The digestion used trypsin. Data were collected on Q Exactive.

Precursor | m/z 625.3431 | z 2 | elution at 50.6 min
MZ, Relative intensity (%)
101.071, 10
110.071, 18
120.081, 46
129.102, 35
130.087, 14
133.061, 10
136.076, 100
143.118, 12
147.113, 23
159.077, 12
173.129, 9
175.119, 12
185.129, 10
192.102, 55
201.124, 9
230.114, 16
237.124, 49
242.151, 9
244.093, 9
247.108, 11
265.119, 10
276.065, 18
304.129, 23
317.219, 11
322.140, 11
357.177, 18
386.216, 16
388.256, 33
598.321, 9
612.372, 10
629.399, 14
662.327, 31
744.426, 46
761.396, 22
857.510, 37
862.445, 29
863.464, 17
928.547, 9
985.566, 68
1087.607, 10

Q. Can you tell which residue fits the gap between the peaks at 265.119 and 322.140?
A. The residue matching the gap of 57.021 is glycine (G), residue mass 57.021.

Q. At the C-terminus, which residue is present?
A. Lysine (K).

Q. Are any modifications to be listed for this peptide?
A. Negative.

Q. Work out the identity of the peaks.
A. 147.11 is y1 +K; 317.22 is y3 +GI; 388.26 is y4 +A; 629.40 is y6 +QI; 744.43 is y7 +D; 857.51 is y8 +L; 928.55 is y9 +A; 985.57 is y10 +G; 265.12 is b2 +YT; 322.14 is b3 +G; 129.10 is y1-H2O; 130.09 is y1-NH3; 612.37 is y6-NH3; 247.11 is b2-H2O; 304.13 is b3-H2O; 237.12 is a2; 159.08 is internal-TG; 185.13 is internal-AL; 230.11 is internal-TGA; 242.15 is internal-QI; 244.09 is internal-DQ; 357.18 is internal-LDQ; 101.07 is immonium Q; 136.08 is immonium Y

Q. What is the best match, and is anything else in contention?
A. YTGALDQIAGIK
Probability correct: 99%

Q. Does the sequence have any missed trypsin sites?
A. There are none.

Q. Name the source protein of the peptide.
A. DUF4432 family protein (FUT82_16885, A0A0B7GT34, Treponema phagedenis), residues 15 to 26.

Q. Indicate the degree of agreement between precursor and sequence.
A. With a calculated m/z of 625.3430, the error comes to +0.2 ppm.